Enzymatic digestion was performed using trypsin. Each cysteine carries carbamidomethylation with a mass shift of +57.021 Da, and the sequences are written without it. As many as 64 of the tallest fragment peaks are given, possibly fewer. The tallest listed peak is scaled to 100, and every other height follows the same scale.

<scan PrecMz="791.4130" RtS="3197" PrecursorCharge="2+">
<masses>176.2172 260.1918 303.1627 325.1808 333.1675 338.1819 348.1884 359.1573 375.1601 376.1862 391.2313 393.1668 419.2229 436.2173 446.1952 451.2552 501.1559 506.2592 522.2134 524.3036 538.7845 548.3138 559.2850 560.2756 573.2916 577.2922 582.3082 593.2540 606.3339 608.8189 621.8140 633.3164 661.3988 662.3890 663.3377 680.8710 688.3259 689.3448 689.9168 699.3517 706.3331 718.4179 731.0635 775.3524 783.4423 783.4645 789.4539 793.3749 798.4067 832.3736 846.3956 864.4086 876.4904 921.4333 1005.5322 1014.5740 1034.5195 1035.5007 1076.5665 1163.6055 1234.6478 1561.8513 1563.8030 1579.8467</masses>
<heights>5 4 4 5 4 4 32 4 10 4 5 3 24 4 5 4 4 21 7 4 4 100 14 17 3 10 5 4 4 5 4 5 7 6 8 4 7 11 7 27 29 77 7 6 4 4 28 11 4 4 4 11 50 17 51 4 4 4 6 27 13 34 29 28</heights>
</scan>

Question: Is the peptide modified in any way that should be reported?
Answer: No, nothing to report.

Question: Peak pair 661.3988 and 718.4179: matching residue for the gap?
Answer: They sit 57.0191 apart, and that matches glycine (G) (residue mass 57.0215).

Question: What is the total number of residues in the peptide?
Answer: 15 residues.

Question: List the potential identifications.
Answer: ALYASAESAGLPLYR (99%)

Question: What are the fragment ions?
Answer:
338.1819 y2+
348.1884 b3+
359.1573 internal-ASAE
391.2313 a4+
419.2229 b4+
451.2552 y3+
506.2592 b5+
538.7845 y10++
548.3138 y4+
559.2850 b6-H2O+
573.2916 y11-H2O++
577.2922 b6+
582.3082 y11++
608.8189 y12-H2O++
661.3988 y5+
688.3259 b7-H2O+
699.3517 y13++
706.3331 b7+
718.4179 y6+
775.3524 b8-H2O+
789.4539 y7+
793.3749 b8+
846.3956 b9-H2O+
864.4086 b9+
876.4904 y8+
921.4333 b10+
1005.5322 y9+
1034.5195 b11+
1076.5665 y10+
1163.6055 y11+
1234.6478 y12+

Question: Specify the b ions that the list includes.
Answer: b3, b4, b5, b6, b7, b8, b9, b10 and b11.

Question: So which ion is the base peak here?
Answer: The ion observed at m/z 548.3138 is y4+. It represents the last 4 residues (PLYR), charge 1+.

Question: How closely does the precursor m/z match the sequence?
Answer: Error -5.3 ppm vs. calculated m/z 791.4172.